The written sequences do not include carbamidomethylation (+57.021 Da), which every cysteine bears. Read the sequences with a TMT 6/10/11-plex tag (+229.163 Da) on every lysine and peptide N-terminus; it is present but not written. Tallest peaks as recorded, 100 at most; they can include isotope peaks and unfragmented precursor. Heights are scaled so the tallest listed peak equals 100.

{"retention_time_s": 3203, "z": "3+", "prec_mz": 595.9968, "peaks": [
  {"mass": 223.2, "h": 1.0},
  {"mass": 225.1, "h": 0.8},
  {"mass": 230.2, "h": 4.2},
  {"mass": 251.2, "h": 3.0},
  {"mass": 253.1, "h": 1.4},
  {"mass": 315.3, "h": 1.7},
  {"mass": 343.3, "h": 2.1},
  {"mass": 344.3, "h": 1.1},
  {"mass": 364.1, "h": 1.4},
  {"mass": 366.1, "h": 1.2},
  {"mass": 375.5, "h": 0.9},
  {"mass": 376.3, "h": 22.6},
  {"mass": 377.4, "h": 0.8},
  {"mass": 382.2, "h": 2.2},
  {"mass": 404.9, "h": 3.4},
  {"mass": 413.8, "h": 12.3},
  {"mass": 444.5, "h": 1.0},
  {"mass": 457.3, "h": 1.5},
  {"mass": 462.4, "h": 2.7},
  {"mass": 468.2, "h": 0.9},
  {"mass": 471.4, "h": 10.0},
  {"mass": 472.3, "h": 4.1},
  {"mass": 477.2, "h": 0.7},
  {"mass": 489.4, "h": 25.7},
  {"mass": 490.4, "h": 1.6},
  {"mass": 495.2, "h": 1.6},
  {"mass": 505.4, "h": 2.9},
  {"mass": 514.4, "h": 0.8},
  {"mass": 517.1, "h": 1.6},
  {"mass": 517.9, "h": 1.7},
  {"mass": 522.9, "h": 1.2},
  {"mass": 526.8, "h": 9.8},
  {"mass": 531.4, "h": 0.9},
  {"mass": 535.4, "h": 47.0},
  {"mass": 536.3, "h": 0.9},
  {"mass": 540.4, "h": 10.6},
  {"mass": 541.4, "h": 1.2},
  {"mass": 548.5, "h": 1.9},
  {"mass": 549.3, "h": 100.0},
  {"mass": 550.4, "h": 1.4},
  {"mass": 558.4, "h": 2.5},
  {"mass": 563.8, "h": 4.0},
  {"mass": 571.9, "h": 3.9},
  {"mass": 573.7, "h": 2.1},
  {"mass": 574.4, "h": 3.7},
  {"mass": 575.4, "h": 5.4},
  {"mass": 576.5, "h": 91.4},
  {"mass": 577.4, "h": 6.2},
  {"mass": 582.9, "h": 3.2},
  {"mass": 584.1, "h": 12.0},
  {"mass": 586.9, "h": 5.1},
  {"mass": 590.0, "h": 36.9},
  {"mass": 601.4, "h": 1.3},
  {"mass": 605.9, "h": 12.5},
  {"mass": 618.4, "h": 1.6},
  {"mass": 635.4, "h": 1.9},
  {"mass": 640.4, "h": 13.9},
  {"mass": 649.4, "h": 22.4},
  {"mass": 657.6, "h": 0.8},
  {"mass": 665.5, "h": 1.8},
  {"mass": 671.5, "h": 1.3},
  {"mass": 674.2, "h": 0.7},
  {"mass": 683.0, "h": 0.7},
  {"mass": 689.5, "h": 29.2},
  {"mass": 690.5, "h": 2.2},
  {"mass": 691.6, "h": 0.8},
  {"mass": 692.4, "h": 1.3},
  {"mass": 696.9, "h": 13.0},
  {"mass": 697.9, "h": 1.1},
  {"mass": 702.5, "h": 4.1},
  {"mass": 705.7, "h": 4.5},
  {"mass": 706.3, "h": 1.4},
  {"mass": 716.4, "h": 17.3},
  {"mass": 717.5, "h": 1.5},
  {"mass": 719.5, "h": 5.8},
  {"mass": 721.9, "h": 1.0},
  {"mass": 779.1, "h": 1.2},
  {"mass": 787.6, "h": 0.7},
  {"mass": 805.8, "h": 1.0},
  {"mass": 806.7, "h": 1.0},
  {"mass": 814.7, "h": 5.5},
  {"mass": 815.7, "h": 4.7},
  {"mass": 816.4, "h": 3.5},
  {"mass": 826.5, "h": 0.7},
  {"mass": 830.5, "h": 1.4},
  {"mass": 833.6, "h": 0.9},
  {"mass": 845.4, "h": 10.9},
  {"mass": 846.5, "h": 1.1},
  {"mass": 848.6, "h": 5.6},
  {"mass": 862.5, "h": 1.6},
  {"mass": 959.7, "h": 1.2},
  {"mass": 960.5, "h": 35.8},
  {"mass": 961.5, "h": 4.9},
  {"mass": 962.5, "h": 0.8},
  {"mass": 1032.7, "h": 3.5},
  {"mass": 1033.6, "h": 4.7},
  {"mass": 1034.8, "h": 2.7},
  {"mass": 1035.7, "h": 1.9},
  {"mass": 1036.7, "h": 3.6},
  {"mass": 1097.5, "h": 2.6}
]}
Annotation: 376.3: y_1 +K, 489.4: y_2 +L, 576.5: y_3 +S, 689.5: y_4 +L, 413.8: y_5(2+) +H, 716.4: b_5, 845.4: b_6 +E, 960.5: b_7 +D, 1097.5: b_8 +H, 549.3: b_8(2+), 605.9: b_9(2+) +L, 649.4: b_10(2+) +S, 558.4: y_3-H2O, 462.4: y_6-H2O(2+), 526.8: y_7-H2O(2+), 540.4: b_8-H2O(2+), 640.4: b_10-H2O(2+), 696.9: b_11-H2O(2+), 471.4: y_6(2+) or y_2-H2O, 590.0: parent-H2O(3+), 377.4: y_1 iso1, 490.4: y_2 iso1, 577.4: y_3 iso1, 690.5: y_4 iso1, 717.5: b_5 iso1, 846.5: b_6 iso1, 961.5: b_7 iso1
First choice: NIGSDEDHLSLK
P(correct): 0.99
Mods: only the fixed ones
Formula: C71[13C]8H130N18[15N]2O26
Calculated mass: 1784.9674 Da
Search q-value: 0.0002
Protein: T-cell surface glycoprotein CD3 epsilon chain (CD3E, P07766)

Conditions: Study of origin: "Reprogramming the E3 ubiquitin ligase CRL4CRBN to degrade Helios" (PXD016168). The sample was taken from Homo sapiens. Sample conditions: run type: fraction series; strain: Jurkat; material: cells; health: T-cell acute lymphoblastic leukemia cell line; time: 4 hours; tmt channels: vehicle (DMSO) x3, ALV1 1 µM, ALV2 1 µM; fraction: 9. Cleaved with trypsin. Instrument = Orbitrap Fusion Lumos; fragmentation = CID. The fragment scans are low resolution (about ±0.5 m/z).